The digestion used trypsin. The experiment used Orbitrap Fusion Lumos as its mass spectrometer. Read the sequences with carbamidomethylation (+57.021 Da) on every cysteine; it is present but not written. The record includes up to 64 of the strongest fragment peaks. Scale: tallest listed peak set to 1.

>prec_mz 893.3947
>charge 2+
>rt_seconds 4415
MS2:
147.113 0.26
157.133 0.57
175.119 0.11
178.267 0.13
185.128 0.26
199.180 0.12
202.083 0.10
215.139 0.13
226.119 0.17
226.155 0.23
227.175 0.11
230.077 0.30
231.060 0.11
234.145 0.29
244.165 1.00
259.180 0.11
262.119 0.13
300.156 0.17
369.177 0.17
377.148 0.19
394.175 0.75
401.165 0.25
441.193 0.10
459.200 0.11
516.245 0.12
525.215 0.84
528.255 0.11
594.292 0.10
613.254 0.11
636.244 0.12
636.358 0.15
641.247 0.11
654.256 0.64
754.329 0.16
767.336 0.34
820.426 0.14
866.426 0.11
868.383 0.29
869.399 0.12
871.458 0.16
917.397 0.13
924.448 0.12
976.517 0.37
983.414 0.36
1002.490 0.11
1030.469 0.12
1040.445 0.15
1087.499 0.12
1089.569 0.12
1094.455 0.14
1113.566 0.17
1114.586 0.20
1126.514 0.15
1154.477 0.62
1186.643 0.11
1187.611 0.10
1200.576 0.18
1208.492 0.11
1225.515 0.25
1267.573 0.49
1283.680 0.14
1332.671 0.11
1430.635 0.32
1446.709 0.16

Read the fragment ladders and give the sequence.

In neutral form, the 2+ precursor at m/z 893.3947 has a mass of 1784.775 Da.

Here is the y series, read from the C-terminus and starting from water plus a proton (19.018):
y1 147.113: +128.095 = K
y2 234.145: +87.032 = S
y3 394.175: +160.030 = C(+57.02)
y4 525.215: +131.040 = M
y5 654.256: +129.041 = E
y6 767.336: +113.080 = L/I
y7 868.383: +101.047 = T
y8 983.414: +115.031 = D
y10 1225.515: +242.101 = perhaps N + Q (order unknown)
Step from the final y ion to the whole peptide (MH+): 560.27 = residues not identified by this step

b series, N-terminal end first, starting from the mass of a proton (1.007):
b2 185.128: +184.121 = perhaps A + L/I (order unknown)
b3 300.156: +115.028 = D

Joining the ladders at b 300.156 and y 1225.515: 261.12 = perhaps F + N (order unknown)

From these steps alone: <gap 184.121>D<gap 261.12><gap 242.101>DTLEMCSK. Read L as L or I.

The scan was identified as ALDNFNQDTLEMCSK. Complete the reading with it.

The gap of 184.121 is AL, calculated 184.121.
The gap of 261.12 is NF, calculated 261.111.
The gap of 242.101 is NQ, calculated 242.102.
Total: 1784.771 Da calculated, 1784.775 Da from the precursor.

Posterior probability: 99%
Identified fragments: y1 147.113, y2 234.145, y3 394.175, y4 525.215, y5 654.256, y6 767.336, y7 868.383, y8 983.414, y10 1225.515, y10^2+ 613.254, b2 185.128, b3 300.156, y3-NH3 377.148, y5-H2O 636.244, y9-NH3 1094.455, y10-NH3 1208.492, a2 157.133